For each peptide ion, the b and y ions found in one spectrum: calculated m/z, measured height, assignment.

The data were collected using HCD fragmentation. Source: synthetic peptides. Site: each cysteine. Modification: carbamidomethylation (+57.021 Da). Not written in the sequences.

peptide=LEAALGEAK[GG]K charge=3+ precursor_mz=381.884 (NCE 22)
230.648 2 y3²⁺
243.134 76 b2
295.169 10 y4²⁺
314.171 12 b3
323.680 5 y5²⁺
380.222 33 y6²⁺
385.208 20 b4
389.251 7 y2
415.740 9 y7²⁺
451.259 15 y8²⁺
460.288 24 y3
498.292 5 b5
555.314 3 b6
589.330 46 y4
646.352 100 y5
759.436 35 y6
830.473 8 y7

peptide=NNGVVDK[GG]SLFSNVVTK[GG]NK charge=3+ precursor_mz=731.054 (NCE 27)
147.113 13 y1
229.093 46 b2
261.156 22 y2
286.115 41 b3
385.183 28 b4
484.251 9 b5
502.280 6 y8²⁺
503.294 17 y3
604.341 58 y4
638.320 8 b11²⁺
695.341 6 b12²⁺
703.410 100 y5
744.876 10 b13²⁺
796.941 10 y12²⁺
802.478 22 y6
854.455 17 y13²⁺
903.989 34 y14²⁺
916.521 17 y7
982.034 24 y16²⁺
1003.553 42 y8
1150.621 34 y9
1263.706 9 y10
1350.738 10 y11

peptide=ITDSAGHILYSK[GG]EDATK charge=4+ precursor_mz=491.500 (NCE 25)
147.113 8 y1
215.139 35 b2
248.160 7 y2
319.198 10 y3
341.661 5 b7²⁺
398.203 3 b8²⁺
403.206 8 y6²⁺
434.225 13 y4
446.722 18 y7²⁺
492.588 3 y12³⁺
516.267 6 y13³⁺
528.254 17 y8²⁺
536.277 2 b10²⁺
545.278 17 y14³⁺
548.934 2 b14³⁺
563.267 31 y5
583.620 69 y15³⁺
584.796 7 y9²⁺
617.302 100 y16³⁺
641.338 4 y10²⁺
682.315 6 b7
709.867 6 y11²⁺
738.378 17 y12²⁺
773.897 23 y13²⁺
795.400 9 b8
805.405 9 y6
817.413 76 y14²⁺
858.415 3 b15²⁺
874.926 15 y15²⁺
892.437 18 y7
908.484 2 b9
1055.500 10 y8
1168.584 6 y9

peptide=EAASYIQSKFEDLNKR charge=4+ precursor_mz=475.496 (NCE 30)
175.119 11 y1
201.087 9 b2
265.674 19 y4²⁺
303.214 4 y2
323.188 8 y5²⁺
379.540 2 y9³⁺
387.709 2 y6²⁺
417.257 12 y3
422.226 9 y10³⁺
459.921 76 y11³⁺
461.243 12 y7²⁺
514.275 87 y12³⁺
525.291 12 y8²⁺
530.341 12 y4
543.286 84 y13³⁺
566.965 24 y14³⁺
568.807 69 y9²⁺
632.836 100 y10²⁺
645.368 12 y5
689.378 100 y11²⁺
770.910 21 y12²⁺
774.410 9 y6
814.426 14 y13²⁺
921.479 13 y7
1049.574 2 y8
1136.606 4 y9

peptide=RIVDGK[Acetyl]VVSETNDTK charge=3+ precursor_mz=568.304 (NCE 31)
147.113 4 y1
248.160 14 y2
356.211 19 b6²⁺
363.187 5 y3
405.745 6 b7²⁺
447.214 4 y8²⁺
477.230 8 y4
484.288 14 b4
541.309 5 b5
578.278 24 y5
707.321 22 y6
711.415 98 b6
794.353 100 y7
810.483 69 b7
893.421 61 y8
909.552 8 b8
992.490 16 y9

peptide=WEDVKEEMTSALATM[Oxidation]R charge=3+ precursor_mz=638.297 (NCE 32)
175.119 17 y1
212.105 4 y3²⁺
304.165 8 y5²⁺
316.129 19 b2
322.154 6 y2
383.200 6 y7²⁺
423.202 44 y3
431.156 14 b3
458.706 3 b7²⁺
494.239 100 y4
524.226 3 b8²⁺
530.225 8 b4
607.323 72 y5
618.266 4 b10²⁺
678.360 45 y6
692.334 14 y12²⁺
741.868 4 y13²⁺
765.392 45 y7
787.362 5 b6
799.382 9 y14²⁺
863.903 8 y15²⁺
866.440 25 y8
916.405 12 b7
997.481 7 y9
1047.445 9 b8
1126.523 7 y10
1148.493 3 b9
1255.566 9 y11
1306.562 5 b11

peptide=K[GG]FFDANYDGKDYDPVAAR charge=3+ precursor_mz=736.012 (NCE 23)
175.119 2 y1
246.156 1 y2
257.161 3 y5²⁺
317.193 1 y3
390.214 23 b2
513.314 57 y5
517.767 4 y9²⁺
537.282 12 b3
546.278 27 y10²⁺
603.791 6 y11²⁺
628.341 8 y6
650.801 3 b10²⁺
652.309 8 b4
685.323 7 y12²⁺
708.315 13 b11²⁺
723.346 6 b5
742.344 7 y13²⁺
777.863 19 y14²⁺
789.847 6 b12²⁺
791.405 12 y7
835.376 27 y15²⁺
837.389 5 b6
847.360 43 b13²⁺
906.432 20 y8
908.910 100 y16²⁺
945.421 2 b15²⁺
980.939 1 b16²⁺
982.445 20 y17²⁺
1000.452 4 b7
1034.526 1 y9
1091.548 4 y10
1115.479 10 b8
1172.501 3 b9
1206.575 2 y11

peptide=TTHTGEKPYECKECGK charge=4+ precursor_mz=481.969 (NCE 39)
147.113 31 y1
203.103 23 b2
204.134 59 y2
311.155 6 y5²⁺
340.162 37 b3
364.165 100 y3
390.835 26 y9³⁺
391.170 69 y6²⁺
441.209 13 b4
455.691 9 y7²⁺
493.208 79 y4
495.555 4 y12³⁺
498.231 14 b5
537.223 42 y8²⁺
574.924 6 y14³⁺
585.750 78 y9²⁺
621.302 38 y5
627.273 17 b6
649.797 19 y10²⁺
742.829 7 y12²⁺
781.333 69 y6
793.353 12 y13²⁺
910.376 52 y7
1073.439 42 y8
1170.492 44 y9

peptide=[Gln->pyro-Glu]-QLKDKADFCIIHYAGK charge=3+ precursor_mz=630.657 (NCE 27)
147.113 20 y1
204.134 36 y2
275.171 34 y3
288.150 19 y5²⁺
344.692 18 y6²⁺
391.706 30 b7²⁺
401.235 11 y7²⁺
438.235 47 y4
465.240 9 b8²⁺
468.245 26 b4
481.250 14 y8²⁺
545.255 61 b9²⁺
554.784 63 y9²⁺
575.294 88 y5
601.797 40 b10²⁺
612.298 9 y10²⁺
647.816 29 y11²⁺
658.339 9 b11²⁺
667.377 12 b6
688.378 100 y6
711.864 26 y12²⁺
726.869 39 b12²⁺
769.377 31 y13²⁺
782.404 34 b7
801.462 59 y7
808.401 26 b13²⁺
843.919 29 b14²⁺
872.430 33 b15²⁺
961.492 27 y8
1089.503 18 b9
1108.561 14 y9
1315.672 10 b11

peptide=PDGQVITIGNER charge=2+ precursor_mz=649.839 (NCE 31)
175.119 15 y1
213.087 30 b2
270.108 20 b3
304.162 2 y2
398.167 61 b4
418.204 3 y3
475.226 36 y4
497.235 38 b5
588.310 23 y5
610.320 13 b6
689.358 85 y6
711.367 3 b7
802.442 100 y7
901.510 46 y8
1029.569 5 y9
1086.590 25 y10
1201.617 20 y11